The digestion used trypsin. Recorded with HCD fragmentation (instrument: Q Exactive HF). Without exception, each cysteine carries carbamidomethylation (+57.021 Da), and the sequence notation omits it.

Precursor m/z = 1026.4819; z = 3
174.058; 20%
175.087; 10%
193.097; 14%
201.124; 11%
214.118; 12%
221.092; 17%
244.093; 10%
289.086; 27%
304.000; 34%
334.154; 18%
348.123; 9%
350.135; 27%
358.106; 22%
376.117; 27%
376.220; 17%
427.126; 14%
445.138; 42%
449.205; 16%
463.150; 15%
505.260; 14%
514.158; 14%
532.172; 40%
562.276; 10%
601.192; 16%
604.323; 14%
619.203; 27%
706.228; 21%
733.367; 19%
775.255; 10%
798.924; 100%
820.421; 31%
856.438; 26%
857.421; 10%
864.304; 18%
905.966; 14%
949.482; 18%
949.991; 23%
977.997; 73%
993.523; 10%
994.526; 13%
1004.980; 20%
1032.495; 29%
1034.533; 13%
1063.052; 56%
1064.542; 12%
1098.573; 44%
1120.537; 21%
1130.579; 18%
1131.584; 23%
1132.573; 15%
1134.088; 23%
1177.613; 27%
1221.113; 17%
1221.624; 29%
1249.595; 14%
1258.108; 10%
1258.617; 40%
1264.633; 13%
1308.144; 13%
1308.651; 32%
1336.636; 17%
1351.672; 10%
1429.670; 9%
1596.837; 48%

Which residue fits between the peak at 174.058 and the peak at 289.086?
Observed 115.028, residue mass 115.027, matched to aspartate (D).

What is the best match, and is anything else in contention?
[Acetyl]-MDSSSSSSAAGLGSVDPQLQHFIEVETQK
Confidence in the match: secure, 99%
Runners-up: none found

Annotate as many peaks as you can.
y(13)++: 798.924
y(17)++: 977.997
y(19)++: 1063.052
y(13): 1596.837
y(20)++: 1098.573
b(4)-H2O: 445.138
b(5)-H2O: 532.172
y(25)++ 13C: 1308.651
y(23)++ 13C: 1221.624
b(6)-H2O: 619.203
y(22)++: 1177.613
b(3): 376.117
b(2): 289.086
y(14)++: 856.438
y(9) 13C: 1131.584
y(16)++ 13C: 949.991
y(21)++: 1134.088
b(3)-H2O: 358.106
b(7)-H2O: 706.228
b(1): 174.058
y(6): 733.367
b(9)-H2O: 864.304
y(16)++: 949.482
y(9): 1130.579
y(3): 376.220
y(23)++: 1221.113
b(4): 463.150
y(4): 505.260
y(5): 604.323
y(15)++: 905.966
y(25)++: 1308.144
y(24)++: 1264.633
y(18)++: 1034.533
y(8) 13C: 994.526
y(8): 993.523
y(26)++: 1351.672
a(3): 348.123

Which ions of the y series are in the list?
y3, y4, y5, y6, y8, y9, y13, y14, y15, y16, y17, y18, y19, y20, y21, y22, y23, y24, y25 and y26.